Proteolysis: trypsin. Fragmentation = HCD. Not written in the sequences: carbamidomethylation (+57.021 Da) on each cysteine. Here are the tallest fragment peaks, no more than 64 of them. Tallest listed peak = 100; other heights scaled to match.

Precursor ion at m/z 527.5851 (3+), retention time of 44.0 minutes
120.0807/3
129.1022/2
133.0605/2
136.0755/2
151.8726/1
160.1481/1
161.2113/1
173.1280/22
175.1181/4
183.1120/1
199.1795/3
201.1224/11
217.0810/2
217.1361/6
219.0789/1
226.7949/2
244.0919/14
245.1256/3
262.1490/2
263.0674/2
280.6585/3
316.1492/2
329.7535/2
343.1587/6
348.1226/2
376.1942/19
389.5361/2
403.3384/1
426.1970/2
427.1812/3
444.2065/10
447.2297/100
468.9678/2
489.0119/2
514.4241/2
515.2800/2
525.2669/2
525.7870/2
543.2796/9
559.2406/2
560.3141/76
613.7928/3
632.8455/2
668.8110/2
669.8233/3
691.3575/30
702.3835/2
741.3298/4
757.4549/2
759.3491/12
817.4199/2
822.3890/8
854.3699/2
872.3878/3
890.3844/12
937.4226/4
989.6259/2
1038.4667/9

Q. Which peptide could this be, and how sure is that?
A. SLDQVTDMMIANSR (confidence 0.99)

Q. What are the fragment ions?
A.
173.13,a2
175.12,y1
183.11,b2-H2O
201.12,b2
217.08,TD internal
244.09,DQ internal
245.13,y2-NH3
262.15,y2
280.66,y5^2+
316.15,b3
343.16,DQV internal
348.12,TDM internal
376.19,y3
426.20,b4-H2O
427.18,b4-NH3
444.21,b4
447.23,y4
515.28,a5
525.27,b5-H2O
543.28,b5
560.31,y5
691.36,y6
741.33,b7-H2O
759.35,b7
822.39,y7
872.39,b8-H2O
890.38,b8
937.42,y8
1038.47,y9

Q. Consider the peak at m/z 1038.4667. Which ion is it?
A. The signal at m/z 1038.4667 corresponds to y9, namely the last 9 residues (TDMMIANSR), charge 1+.